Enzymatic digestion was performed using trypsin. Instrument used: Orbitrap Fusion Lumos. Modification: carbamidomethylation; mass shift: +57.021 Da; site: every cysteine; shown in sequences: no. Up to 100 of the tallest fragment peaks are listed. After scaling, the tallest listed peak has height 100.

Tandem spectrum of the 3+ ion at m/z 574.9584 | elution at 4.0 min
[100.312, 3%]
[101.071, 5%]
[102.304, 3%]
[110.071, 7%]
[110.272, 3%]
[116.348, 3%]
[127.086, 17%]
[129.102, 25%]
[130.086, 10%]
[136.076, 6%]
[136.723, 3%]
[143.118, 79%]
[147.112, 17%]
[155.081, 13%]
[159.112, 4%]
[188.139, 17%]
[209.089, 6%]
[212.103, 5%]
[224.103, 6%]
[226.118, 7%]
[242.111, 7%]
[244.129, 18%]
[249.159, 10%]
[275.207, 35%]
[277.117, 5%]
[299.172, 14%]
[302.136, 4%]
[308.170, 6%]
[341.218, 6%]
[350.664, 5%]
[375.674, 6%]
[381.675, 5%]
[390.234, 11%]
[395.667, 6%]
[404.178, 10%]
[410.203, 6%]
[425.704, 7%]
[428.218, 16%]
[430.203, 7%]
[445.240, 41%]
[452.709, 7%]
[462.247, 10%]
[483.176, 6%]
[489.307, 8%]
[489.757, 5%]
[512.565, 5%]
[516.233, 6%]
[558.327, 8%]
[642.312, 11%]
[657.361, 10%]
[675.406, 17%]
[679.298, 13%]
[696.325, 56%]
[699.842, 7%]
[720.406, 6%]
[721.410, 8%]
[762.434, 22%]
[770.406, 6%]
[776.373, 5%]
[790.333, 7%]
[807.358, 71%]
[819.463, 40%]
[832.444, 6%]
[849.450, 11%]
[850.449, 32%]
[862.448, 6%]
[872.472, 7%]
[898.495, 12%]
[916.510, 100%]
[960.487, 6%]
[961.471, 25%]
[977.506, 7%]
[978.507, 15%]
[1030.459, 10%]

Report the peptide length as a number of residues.
Its length is 17 residues.

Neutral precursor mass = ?
The m/z less the proton mass (1.00728), all multiplied by 3, is 1721.853 Da.

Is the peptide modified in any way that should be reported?
No modifications to list.

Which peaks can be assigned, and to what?
147.112 y1 +K, 275.207 y2 +K, 390.234 y3 +D, 489.307 y4 +V, 675.406 y6 +VS, 762.434 y7 +S, 819.463 y8 +G, 916.510 y9 +P, 699.842 y13 2+, 155.081 b2 +GP, 212.103 b3 +G, 462.247 b5 +LH, 679.298 b7 +GC, 807.358 b8 +Q, 404.178 b8 2+, 452.709 b9 2+ +P, 129.102 y1-H2O, 130.086 y1-NH3, 558.327 y5-H2O, 898.495 y9-H2O, 776.373 y15-NH3 2+, 790.333 b8-NH3, 395.667 b8-NH3 2+, 1030.459 b11-H2O, 127.086 a2, 224.103 internal PGS-H2O, 226.118 internal QP, 242.111 internal PGS, 244.129 internal DK, 302.136 internal SVD, 308.170 internal GLH, 483.176 internal HGCQ, 101.071 immonium Q, 110.071 immonium H

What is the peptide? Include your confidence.
* GPGLHGCQPGSVSVDKK (0.99)

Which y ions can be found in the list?
y1, y2, y3, y4, y6, y7, y8, y9 and y13.